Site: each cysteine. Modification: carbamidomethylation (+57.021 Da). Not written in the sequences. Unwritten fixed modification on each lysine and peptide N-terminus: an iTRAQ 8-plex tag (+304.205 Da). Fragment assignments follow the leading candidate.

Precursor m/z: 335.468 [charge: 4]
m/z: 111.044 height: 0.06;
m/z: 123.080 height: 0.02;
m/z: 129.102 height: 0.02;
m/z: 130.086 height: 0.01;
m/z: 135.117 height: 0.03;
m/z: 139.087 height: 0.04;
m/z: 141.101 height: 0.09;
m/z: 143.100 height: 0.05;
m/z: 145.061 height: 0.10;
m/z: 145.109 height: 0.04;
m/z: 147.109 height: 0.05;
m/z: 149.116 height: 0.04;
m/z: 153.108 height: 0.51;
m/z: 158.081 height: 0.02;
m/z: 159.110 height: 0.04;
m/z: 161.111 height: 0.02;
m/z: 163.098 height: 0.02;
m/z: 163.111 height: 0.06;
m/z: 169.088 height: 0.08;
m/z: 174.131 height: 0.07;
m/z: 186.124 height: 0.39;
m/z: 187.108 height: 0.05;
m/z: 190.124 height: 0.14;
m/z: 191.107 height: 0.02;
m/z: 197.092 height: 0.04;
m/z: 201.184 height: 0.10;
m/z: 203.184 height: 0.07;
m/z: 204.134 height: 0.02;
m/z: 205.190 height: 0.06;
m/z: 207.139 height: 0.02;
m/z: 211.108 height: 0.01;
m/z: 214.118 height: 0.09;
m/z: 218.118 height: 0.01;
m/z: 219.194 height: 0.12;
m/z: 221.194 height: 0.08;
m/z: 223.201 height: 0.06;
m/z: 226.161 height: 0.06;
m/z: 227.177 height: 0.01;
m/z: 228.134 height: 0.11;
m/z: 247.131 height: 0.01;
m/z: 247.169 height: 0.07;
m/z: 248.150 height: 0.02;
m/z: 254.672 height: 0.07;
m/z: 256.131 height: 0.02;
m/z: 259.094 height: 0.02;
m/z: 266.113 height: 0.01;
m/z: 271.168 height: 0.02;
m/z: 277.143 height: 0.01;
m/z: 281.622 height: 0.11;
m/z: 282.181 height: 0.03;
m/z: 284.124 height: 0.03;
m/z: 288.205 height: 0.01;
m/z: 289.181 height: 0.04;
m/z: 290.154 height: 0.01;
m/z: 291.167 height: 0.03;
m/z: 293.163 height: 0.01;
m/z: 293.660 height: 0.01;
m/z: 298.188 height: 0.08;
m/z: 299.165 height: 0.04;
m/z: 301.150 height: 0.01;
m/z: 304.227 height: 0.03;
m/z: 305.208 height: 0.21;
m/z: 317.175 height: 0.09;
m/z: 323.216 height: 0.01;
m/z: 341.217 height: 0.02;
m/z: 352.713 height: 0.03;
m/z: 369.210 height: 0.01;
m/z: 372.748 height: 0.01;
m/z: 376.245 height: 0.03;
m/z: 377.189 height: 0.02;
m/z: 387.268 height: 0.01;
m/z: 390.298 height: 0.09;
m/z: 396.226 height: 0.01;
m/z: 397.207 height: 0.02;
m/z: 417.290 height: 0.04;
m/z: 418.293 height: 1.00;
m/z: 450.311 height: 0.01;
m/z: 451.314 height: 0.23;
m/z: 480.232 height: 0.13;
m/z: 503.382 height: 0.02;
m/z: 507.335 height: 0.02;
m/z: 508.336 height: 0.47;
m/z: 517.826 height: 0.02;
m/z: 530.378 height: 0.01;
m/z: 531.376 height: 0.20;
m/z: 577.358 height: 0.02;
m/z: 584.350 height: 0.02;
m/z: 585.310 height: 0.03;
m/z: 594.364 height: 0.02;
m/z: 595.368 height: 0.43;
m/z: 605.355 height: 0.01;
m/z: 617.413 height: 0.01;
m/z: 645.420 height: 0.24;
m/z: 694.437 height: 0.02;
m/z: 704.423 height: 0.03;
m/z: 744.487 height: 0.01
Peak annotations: 451.314 (y1), 226.161 (y1^2), 508.336 (y2), 254.672 (y2^2), 595.368 (y3), 298.188 (y3^2), 694.437 (y4), 418.293 (b1), 531.376 (b2), 645.420 (b3), 744.487 (b4), 577.358 (y3-18), 289.181 (y3-18^2), 396.226 (y5-17^2), 390.298 (a1), 503.382 (a2), 145.061 (int. SG), 159.110 (int. VS-28), 186.124 (int. NV-28), 187.108 (int. VS), 214.118 (int. NV), 228.134 (int. IN), 301.150 (int. NVS), 305.208 (tag ion)
Possible sequences:
- LINVSGK - 0.99
Chemical formula: C46[13C]14H107N15[15N]2O16
Theoretical neutral mass: 1337.8492 Da
Species: Phaeodactylum tricornutum
Neutral mass: 1337.843 Da

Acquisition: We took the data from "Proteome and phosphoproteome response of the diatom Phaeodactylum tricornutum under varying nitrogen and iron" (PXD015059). Organism(s): Phaeodactylum tricornutum. Protein cleavage by trypsin. Spectra from LTQ Orbitrap Velos.